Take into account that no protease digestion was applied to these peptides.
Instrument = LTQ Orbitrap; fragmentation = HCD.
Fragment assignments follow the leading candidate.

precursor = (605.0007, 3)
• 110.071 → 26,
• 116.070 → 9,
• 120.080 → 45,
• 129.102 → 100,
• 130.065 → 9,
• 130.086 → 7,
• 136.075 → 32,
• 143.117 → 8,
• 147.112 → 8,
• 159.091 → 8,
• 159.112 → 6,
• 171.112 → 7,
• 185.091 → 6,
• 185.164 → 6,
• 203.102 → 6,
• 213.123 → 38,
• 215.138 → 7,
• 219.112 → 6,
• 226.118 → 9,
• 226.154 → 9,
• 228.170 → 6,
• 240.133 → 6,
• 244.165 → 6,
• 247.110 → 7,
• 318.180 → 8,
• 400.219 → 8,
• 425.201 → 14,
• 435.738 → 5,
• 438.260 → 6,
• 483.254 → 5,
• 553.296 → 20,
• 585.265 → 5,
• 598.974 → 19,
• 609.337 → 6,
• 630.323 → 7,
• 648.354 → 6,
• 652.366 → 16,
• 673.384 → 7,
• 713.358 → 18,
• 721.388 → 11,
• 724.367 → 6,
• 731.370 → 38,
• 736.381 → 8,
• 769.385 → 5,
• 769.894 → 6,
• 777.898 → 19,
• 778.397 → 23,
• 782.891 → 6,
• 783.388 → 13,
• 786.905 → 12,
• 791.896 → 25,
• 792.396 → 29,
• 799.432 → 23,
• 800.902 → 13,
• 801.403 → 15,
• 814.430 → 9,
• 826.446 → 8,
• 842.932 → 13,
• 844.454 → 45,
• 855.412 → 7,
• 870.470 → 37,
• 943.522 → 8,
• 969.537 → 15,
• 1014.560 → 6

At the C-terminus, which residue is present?
K (lysine).

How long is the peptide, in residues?
Residues: 15.

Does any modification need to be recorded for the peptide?
The answer is no.

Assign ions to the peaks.
* 129.102 = y1-H2O
* 844.454 = b7
* 120.080 = immonium F
* 731.370 = b6
* 870.470 = y7
* 136.075 = immonium Y
* 799.432 = y6
* 553.296 = y4
* 713.358 = b6-H2O
* 652.366 = y5
* 969.537 = y8
* 425.201 = y3
* 721.388 = y12-H2O^2+
* 226.154 = b2
* 226.118 = internal PQ
* 147.112 = y1
* 943.522 = b8
* 400.219 = y6^2+
* 826.446 = b7-H2O
* 143.117 = internal VA-CO
* 318.180 = internal VAF
* 171.112 = internal VA
* 215.138 = internal TI
* 630.323 = b5
* 130.086 = y1-NH3
* 1014.560 = b9
* 219.112 = internal AF
* 228.170 = internal VK
* 435.738 = y7^2+
* 483.254 = b4

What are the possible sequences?
KPQEFTIVAFVKYDK
Probability: 0.99

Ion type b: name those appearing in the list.
b2, b4, b5, b6, b7, b8 and b9.

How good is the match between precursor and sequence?
The theoretical value, m/z 605.0013, yields a relative error of -1.0 ppm.

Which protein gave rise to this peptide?
Apolipoprotein B-100 (APOB, P04114), residues 2048 to 2062.